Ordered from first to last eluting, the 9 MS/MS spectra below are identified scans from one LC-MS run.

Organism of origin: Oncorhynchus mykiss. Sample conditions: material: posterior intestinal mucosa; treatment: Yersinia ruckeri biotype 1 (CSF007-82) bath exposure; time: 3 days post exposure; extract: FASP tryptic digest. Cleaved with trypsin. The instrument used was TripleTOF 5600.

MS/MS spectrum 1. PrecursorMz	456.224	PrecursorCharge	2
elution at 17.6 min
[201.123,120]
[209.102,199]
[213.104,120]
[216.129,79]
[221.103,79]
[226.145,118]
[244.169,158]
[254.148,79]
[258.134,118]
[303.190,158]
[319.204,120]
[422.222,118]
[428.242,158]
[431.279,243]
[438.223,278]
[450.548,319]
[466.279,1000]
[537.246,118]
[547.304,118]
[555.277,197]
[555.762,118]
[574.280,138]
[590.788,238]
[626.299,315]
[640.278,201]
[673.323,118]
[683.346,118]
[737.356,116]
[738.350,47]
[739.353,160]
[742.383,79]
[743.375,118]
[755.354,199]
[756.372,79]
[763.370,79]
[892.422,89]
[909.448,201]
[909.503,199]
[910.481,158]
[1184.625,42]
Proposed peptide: GVEC(cam)PPPR
Match confidence: confident
Also possible: none
Monoisotopic mass: 910.4331 Da; Bond coverage: 4 of 7
Annotation: 466.279 -> y4; 626.299 -> y5; 640.278 -> b6; 755.354 -> y6

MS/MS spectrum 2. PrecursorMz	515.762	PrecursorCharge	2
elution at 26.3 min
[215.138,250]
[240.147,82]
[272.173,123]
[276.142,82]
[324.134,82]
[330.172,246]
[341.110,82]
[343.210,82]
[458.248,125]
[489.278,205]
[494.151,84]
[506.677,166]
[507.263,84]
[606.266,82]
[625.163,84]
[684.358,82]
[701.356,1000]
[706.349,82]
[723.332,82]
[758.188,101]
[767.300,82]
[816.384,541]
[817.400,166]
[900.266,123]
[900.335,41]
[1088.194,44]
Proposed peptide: TLDPDQSVR
Match confidence: probable
Also possible: none
Monoisotopic mass: 1029.5091 Da; Bond coverage: 3 of 8
Annotation: 215.138 -> b2; 343.210 -> y3-H2O; 489.278 -> y4; 701.356 -> y6; 816.384 -> y7

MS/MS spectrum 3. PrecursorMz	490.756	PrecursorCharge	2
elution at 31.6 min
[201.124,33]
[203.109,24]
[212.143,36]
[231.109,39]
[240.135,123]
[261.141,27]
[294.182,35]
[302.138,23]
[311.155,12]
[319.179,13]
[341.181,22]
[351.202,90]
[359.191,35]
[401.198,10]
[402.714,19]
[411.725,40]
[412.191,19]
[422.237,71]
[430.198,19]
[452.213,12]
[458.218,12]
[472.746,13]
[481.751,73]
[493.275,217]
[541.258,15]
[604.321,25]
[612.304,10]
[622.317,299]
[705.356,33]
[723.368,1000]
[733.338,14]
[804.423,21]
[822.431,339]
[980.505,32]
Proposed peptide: GTVTEAAGFK
Match confidence: confident
Also possible: none
Monoisotopic mass: 979.4975 Da; Bond coverage: 7 of 9
Annotation: 201.124 -> TV internal; 240.135 -> b3-H2O; 294.182 -> y2; 341.181 -> b4-H2O; 351.202 -> y3; 359.191 -> b4; 402.714 -> y8-H2O²⁺; 411.725 -> y8²⁺; 422.237 -> y4; 481.751 -> precursor-H2O²⁺; 493.275 -> y5; 541.258 -> b6-H2O; 612.304 -> b7-H2O; 622.317 -> y6; 705.356 -> y7-H2O; 723.368 -> y7; 804.423 -> y8-H2O; 822.431 -> y8; 980.505 -> precursor

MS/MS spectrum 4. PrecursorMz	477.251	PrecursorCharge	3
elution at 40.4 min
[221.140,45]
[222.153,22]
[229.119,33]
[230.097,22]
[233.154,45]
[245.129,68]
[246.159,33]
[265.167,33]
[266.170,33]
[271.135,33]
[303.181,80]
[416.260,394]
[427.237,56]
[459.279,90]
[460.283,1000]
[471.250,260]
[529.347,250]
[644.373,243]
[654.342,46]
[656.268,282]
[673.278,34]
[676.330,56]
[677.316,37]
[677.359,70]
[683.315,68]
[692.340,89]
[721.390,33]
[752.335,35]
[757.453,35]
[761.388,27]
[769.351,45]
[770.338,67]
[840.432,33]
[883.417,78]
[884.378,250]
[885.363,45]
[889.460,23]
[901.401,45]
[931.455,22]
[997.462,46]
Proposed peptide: QTDRGDIDILQR
Match confidence: probable
Also possible: none
Monoisotopic mass: 1428.7321 Da; Bond coverage: 5 of 11
Annotation: 229.119 -> DI internal; 303.181 -> y2; 416.260 -> y3; 471.250 -> precursor-H2O³⁺; 529.347 -> y4; 644.373 -> y5; 656.268 -> b6-NH3; 673.278 -> b6; 757.453 -> y6; 769.351 -> b7-NH3; 884.378 -> b8-NH3; 901.401 -> b8; 997.462 -> b9-NH3

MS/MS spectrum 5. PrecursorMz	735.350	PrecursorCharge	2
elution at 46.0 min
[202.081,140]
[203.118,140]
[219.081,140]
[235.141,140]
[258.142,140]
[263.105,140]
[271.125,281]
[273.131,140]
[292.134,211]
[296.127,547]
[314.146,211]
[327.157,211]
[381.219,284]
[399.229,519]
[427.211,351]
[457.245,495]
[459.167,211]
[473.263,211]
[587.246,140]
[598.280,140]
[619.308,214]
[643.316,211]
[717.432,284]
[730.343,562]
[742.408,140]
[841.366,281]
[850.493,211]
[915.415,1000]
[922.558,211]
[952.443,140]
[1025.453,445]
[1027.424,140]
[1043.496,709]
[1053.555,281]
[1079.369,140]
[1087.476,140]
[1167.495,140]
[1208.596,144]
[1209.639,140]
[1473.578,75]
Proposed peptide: (pyro)-QTTIQGQSGEFYK
Match confidence: probable
Also possible: none
Monoisotopic mass: 1468.6834 Da; Bond coverage: 5 of 12
Annotation: 296.127 -> b3-H2O; 314.146 -> QGQ internal; 427.211 -> b4; 457.245 -> y3; 643.316 -> y5; 730.343 -> y6; 841.366 -> y7-NH3; 915.415 -> y8; 1025.453 -> y9-H2O; 1043.496 -> y9

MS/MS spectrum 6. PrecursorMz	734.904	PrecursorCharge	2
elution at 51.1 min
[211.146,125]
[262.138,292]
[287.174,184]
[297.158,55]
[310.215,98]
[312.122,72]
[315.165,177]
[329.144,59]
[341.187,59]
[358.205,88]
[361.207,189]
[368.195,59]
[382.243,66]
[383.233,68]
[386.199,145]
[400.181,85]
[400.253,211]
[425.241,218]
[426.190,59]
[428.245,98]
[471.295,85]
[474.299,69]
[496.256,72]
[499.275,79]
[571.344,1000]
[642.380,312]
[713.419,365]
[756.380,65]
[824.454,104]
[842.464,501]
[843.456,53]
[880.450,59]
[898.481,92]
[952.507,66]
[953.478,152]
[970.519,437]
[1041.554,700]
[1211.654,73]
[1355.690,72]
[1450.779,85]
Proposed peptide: IGSGLAQEAAPLVDK
Match confidence: confident
Also possible: none
Monoisotopic mass: 1467.7933 Da; Bond coverage: 12 of 14
Annotation: 262.138 -> y2; 297.158 -> b4-H2O; 315.165 -> b4; 329.144 -> AQE internal; 361.207 -> y3; 400.181 -> AQEA internal; 400.253 -> a5; 425.241 -> PLVD internal; 428.245 -> b5; 474.299 -> y4; 571.344 -> y5; 642.380 -> y6; 713.419 -> y7; 756.380 -> b8; 824.454 -> y8-H2O; 842.464 -> y8; 880.450 -> b10-H2O; 952.507 -> y9-H2O; 953.478 -> y9-NH3; 970.519 -> y9; 1041.554 -> y10; 1211.654 -> y12; 1355.690 -> y14

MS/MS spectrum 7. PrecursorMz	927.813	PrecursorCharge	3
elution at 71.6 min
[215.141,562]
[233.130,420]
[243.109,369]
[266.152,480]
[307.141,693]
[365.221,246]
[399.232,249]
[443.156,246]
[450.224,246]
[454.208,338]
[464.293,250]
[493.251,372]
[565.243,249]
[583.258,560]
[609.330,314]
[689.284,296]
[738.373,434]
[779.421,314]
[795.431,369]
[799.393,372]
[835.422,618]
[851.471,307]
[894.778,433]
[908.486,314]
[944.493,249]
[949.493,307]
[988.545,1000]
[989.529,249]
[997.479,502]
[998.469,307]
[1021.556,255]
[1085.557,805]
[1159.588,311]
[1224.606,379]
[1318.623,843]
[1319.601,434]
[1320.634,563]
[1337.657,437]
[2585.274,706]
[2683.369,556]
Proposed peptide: VPPAVNQVELHPYLVQSDLVEFC(cam)K
Match confidence: probable
Also possible: none
Monoisotopic mass: 2780.4207 Da; Bond coverage: 10 of 23
Annotation: 266.152 -> PPA internal; 307.141 -> y2; 365.221 -> b4; 454.208 -> y3; 464.293 -> b5; 565.243 -> y4-H2O; 583.258 -> y4; 779.421 -> b14²⁺; 799.393 -> y13²⁺; 997.479 -> y8; 1159.588 -> y19²⁺; 1224.606 -> y10; 1320.634 -> y11-NH3; 1337.657 -> y11; 2585.274 -> y22

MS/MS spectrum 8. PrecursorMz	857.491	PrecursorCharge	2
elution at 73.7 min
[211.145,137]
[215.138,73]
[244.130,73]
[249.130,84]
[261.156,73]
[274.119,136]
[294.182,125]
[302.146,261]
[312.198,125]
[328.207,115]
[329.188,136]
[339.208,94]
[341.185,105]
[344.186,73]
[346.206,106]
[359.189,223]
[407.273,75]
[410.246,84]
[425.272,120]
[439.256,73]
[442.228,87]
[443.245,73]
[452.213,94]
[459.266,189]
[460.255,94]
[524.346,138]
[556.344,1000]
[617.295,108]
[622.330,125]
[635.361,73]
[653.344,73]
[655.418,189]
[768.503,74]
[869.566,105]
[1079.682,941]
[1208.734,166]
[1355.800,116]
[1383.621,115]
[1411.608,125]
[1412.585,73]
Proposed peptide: GSLTFEPLTLVPIQAK
Match confidence: probable
Also possible: none
Monoisotopic mass: 1712.9713 Da; Bond coverage: 7 of 15
Annotation: 211.145 -> PL internal; 215.138 -> LT internal; 329.188 -> y3-NH3; 341.185 -> b4-H2O; 346.206 -> y3; 359.189 -> b4; 524.346 -> PLTLV internal; 556.344 -> y5; 617.295 -> b6-H2O; 655.418 -> y6; 768.503 -> y7; 1079.682 -> y10; 1208.734 -> y11; 1355.800 -> y12

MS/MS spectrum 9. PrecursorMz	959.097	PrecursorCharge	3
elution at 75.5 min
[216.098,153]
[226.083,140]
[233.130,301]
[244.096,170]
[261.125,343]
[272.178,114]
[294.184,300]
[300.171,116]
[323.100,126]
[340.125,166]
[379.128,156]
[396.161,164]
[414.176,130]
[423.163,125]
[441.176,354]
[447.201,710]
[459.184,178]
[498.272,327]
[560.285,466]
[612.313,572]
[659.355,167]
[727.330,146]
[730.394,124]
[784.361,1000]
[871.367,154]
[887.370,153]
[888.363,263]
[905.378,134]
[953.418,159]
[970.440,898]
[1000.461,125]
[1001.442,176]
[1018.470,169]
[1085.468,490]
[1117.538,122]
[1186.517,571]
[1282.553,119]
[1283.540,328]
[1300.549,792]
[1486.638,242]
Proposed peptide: ENNTPYWLVANSWNTDWGDNGFFK
Match confidence: confident
Also possible: none
Monoisotopic mass: 2874.2674 Da; Bond coverage: 15 of 23
Annotation: 216.098 -> a2; 226.083 -> b2-H2O; 233.130 -> PY-CO internal; 244.096 -> b2; 261.125 -> PY internal; 272.178 -> WL-CO internal; 294.184 -> y2; 300.171 -> WL internal; 340.125 -> b3-H2O; 441.176 -> b4-H2O; 447.201 -> PYW internal; 459.184 -> b4; 498.272 -> y4; 560.285 -> PYWL internal; 612.313 -> y5; 659.355 -> PYWLV internal; 727.330 -> y6; 730.394 -> PYWLVA internal; 784.361 -> y7; 871.367 -> y15-NH3²⁺; 887.370 -> b7-H2O; 888.363 -> b7-NH3; 905.378 -> b7; 953.418 -> precursor-NH3³⁺; 970.440 -> y8; 1000.461 -> b8-H2O; 1001.442 -> b8-NH3; 1018.470 -> b8; 1085.468 -> y9; 1117.538 -> b9; 1186.517 -> y10; 1282.553 -> y11-H2O; 1283.540 -> y11-NH3; 1300.549 -> y11; 1486.638 -> y12